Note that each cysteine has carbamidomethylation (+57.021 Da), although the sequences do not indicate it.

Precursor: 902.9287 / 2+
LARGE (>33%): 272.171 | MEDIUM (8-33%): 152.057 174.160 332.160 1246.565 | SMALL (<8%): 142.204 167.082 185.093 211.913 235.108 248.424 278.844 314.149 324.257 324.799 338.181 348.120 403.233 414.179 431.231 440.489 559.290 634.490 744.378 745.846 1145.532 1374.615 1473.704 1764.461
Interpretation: PSFVQTELNEWSDPR
Reliability: good, 90%
Other contenders: none found
PTMs: none
Molecular formula: C80H117N21O27
Monoisotopic mass: 1803.8428 Da
Precursor error: +0.0 ppm
Intensity explained: 72%
Bonds covered: 6 of 14
Source protein: Piwi domain-containing protein (csr-1, H2KZD5)
Protein positions: 304-318
Species: Caenorhabditis elegans
Precursor neutral mass: 1803.843 Da
Residues the ladder does not order: P1-S2, T6-E10, W11-D13, P14-R15
Ions assigned: 272.171 y2+; 332.160 b3+; 1246.565 y10+; 314.149 b3-H2O+; 403.233 a4+; 1374.615 y11+; 1145.532 b10+; 1473.704 y12+; 559.290 b5+; 185.093 b2+; 431.231 b4+; 167.082 b2-H2O+; 235.108 int SF

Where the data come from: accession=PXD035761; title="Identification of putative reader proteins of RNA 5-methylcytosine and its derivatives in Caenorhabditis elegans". Taxon: Caenorhabditis elegans. The digest was prepared with trypsin. The instrument in this experiment was Q Exactive. Fragments with a clear isotope pattern were recalculated as singly charged ions.